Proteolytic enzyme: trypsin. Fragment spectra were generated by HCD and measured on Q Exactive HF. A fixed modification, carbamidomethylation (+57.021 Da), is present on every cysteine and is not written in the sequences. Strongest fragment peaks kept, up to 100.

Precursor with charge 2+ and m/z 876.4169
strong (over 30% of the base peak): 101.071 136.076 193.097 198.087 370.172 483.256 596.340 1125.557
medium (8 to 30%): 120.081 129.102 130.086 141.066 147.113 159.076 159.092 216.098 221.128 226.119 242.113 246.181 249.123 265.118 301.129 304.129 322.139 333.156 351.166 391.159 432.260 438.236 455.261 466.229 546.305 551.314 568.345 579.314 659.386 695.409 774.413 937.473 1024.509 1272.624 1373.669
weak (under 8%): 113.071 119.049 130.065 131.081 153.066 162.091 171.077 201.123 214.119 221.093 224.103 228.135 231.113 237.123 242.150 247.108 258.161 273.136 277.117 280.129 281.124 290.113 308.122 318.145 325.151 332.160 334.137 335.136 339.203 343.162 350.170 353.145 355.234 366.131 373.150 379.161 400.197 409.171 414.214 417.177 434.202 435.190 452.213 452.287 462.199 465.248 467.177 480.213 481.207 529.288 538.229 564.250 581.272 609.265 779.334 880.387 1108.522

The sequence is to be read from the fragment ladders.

The precursor is at m/z 876.4169, its charge is 2+, and its neutral mass is 1750.819 Da.

y ladder as read from the C-terminus, with water plus a proton (19.018) as the base:
y1 147.113: +128.095 = K
y2 246.181: +99.068 = V
y3 432.260: +186.079 = W
y4 546.305: +114.045 = N
y5 659.386: +113.081 = L/I
y6 774.413: +115.027 = D
y7 937.473: +163.060 = Y
y8 1024.509: +87.036 = S
y9 1125.557: +101.048 = T
y10 1272.624: +147.067 = F
y11 1373.669: +101.045 = T
From the last y ion up to MH+: 378.16 = a gap, not read here

b ions in order from the N-terminus, measured from a proton (1.007):
b2 159.076: +158.069 = a gap consistent with A + S, or G + T
b3 216.098: +57.022 = G
b4 379.161: +163.063 = Y
b5 480.213: +101.052 = T

So far the sequence reads <gap 158.069>GYTFTSYDLNWVK, with masses in place of the unread parts. L is written for L/I.

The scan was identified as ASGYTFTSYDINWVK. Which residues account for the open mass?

Gap 158.069 -> AS (158.069)
Calculated mass 1750.820 Da; observed 1750.819 Da.

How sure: 99%
Fragment ions: F immonium 120.081 | y(1)-H2O 129.102 | y(1)-NH3 130.086 | a(2) 131.081 | Y immonium 136.076 | b(2)-H2O 141.066 | y(1) 147.113 | b(2) 159.076 | W immonium 159.092 | b(3)-H2O 198.087 | b(3) 216.098 | y(2) 246.181 | SGY-H2O internal 290.113 | GYT-H2O internal 304.129 | SGY internal 308.122 | GYT internal 322.139 | TFT-H2O internal 332.160 | DIN internal 343.162 | TFT internal 350.170 | a(4) 351.166 | SYD internal 366.131 | b(4) 379.161 | NWV internal 400.197 | SGYT internal 409.171 | INW internal 414.214 | y(3) 432.260 | a(5) 452.213 | b(5)-H2O 462.199 | TSYD internal 467.177 | b(5) 480.213 | y(4) 546.305 | b(6)-H2O 609.265 | y(5) 659.386 | y(6) 774.413 | y(7) 937.473 | y(8) 1024.509 | y(9)-NH3 1108.522 | y(9) 1125.557 | y(10) 1272.624 | y(11) 1373.669